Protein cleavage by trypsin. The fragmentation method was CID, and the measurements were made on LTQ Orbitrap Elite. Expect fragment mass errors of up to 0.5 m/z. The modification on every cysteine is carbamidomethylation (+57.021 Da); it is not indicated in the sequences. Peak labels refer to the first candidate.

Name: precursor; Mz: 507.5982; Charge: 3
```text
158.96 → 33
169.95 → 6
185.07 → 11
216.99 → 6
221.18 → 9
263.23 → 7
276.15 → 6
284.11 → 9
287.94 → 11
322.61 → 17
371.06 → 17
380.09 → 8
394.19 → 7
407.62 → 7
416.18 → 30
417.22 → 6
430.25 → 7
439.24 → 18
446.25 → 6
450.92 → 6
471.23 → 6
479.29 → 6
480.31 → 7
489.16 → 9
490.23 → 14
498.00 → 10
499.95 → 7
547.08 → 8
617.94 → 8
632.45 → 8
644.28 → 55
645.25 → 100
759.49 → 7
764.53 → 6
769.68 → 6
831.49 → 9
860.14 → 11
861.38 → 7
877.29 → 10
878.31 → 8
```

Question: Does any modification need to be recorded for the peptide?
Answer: No, none to report.

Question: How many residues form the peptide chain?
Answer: Length: 13 residues.

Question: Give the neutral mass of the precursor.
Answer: Mass (neutral) 1519.773 Da, computed as (m/z − 1.00728) × 3.

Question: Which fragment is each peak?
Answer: y2 +LR at 287.94 | y3 +Q at 416.18 | y4 +M at 547.08 | y5 +P at 644.28 | y5++ at 322.61 | y6++ +N at 380.09 | b2 +FK at 276.15 | b4 +GL at 446.25 | b6 +GE at 632.45 | b8 +MN at 877.29 | b8++ at 439.24 | b8-H2O++ at 430.25 | y3 13C at 417.22

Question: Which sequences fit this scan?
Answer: FKGLGEMNPMQLR (prob. 99%)